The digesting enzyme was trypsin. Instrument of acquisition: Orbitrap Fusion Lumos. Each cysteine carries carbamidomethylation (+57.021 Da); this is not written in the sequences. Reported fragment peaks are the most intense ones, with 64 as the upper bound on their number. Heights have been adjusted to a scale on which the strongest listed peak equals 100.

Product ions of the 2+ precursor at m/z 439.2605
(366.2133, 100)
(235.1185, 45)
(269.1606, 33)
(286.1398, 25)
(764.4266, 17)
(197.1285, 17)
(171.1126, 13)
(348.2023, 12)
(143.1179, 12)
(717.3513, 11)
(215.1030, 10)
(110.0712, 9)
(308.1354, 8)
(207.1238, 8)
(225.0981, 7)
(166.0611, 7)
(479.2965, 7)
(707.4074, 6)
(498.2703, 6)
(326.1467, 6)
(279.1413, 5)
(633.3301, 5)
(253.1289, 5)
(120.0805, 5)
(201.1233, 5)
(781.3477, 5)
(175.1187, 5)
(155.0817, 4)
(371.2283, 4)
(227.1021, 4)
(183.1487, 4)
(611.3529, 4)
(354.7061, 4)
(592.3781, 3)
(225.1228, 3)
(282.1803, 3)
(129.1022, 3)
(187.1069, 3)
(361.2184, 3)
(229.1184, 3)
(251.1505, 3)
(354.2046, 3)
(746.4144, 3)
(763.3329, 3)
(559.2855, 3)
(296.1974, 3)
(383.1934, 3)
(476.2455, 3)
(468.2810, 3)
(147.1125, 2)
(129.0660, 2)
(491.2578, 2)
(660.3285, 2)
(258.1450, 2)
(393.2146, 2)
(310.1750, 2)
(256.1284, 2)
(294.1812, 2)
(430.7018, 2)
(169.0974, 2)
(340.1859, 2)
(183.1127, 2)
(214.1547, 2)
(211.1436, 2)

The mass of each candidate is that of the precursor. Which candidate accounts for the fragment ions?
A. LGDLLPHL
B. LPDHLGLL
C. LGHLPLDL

Answer: A, LGDLLPHL. The matched b and y ions number 10 for A, 4 for B and 5 for C.

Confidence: confident
Ions assigned: y2 (269.16) | y3 (366.21) | y4 (479.30) | y5 (592.38) | y6 (707.41) | y6^2+ (354.20) | y7 (764.43) | b2 (171.11) | b3 (286.14) | b7 (746.41) | y2-H2O (251.15) | y3-H2O (348.20) | a2 (143.12) | a3 (258.15) | int(LP-CO) (183.15) | int(DL-CO) (201.12) | int(PH-CO) (207.12) | int(LP) (211.14) | int(DL) (229.12) | int(PH) (235.12) | Imm-H (110.07)